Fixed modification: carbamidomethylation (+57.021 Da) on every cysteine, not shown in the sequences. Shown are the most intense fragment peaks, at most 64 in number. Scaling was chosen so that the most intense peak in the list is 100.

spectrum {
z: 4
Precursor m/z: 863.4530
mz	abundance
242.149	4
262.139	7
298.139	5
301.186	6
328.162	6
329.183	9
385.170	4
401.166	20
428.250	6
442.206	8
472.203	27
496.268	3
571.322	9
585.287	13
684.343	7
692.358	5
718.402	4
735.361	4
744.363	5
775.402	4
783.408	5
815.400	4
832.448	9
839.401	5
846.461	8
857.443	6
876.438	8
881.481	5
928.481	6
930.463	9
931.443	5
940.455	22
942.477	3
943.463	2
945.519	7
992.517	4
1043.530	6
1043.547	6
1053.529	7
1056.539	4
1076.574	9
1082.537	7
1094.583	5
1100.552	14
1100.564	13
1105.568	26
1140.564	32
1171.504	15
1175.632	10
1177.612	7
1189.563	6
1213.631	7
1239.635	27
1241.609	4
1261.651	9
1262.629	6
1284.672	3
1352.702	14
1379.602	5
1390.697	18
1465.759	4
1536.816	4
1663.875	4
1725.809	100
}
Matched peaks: y2 +DK 262.139, y6 692.358, y7 +M[+15.9949] 839.401, y8 +T 940.455, y9 +I 1053.529, y10 +S 1140.564, y11 +V 1239.635, y12 +I 1352.702, y14 +AL 1536.816, b4 329.183, b5 +V 428.250, b10 930.463, b11 +L 1043.530, b12 +G 1100.564, b13 +L 1213.631, b14 +A 1284.672, y7-64 775.402, y11-64 1175.632, b12-18 1082.537, a4 301.186, int(GLA) 242.149, int(AAGQ) 328.162
Likeliest peptide: TAGVVDSTAQLGLAAGQTCLALIVSITM[+15.9949]AM[+15.9949]LVDK
Probability correct: 90%
PTMs: oxidation on M28 and oxidation on M30
Chemical formula: C147H256N38O50S3
Calculated mass: 3449.7820 Da
Error: +0.3 ppm
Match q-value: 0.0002
Species: Sordaria macrospora
Order taken from the database: T1-V4, D6-Q10, A15-L20, A21-L22, A29-V32, D33-K34

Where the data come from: Source organism: Sordaria macrospora. The sample: material: mycelium; medium: biomalt maize medium (BMM), liquid; time: 3 days growth; extract: anti-TagRFP-T pulldown, in-gel tryptic digest. Digest: trypsin. The instrument used was Q Exactive HF. Fragment m/z values are singly charged equivalents where a charge could be assigned, and as recorded otherwise.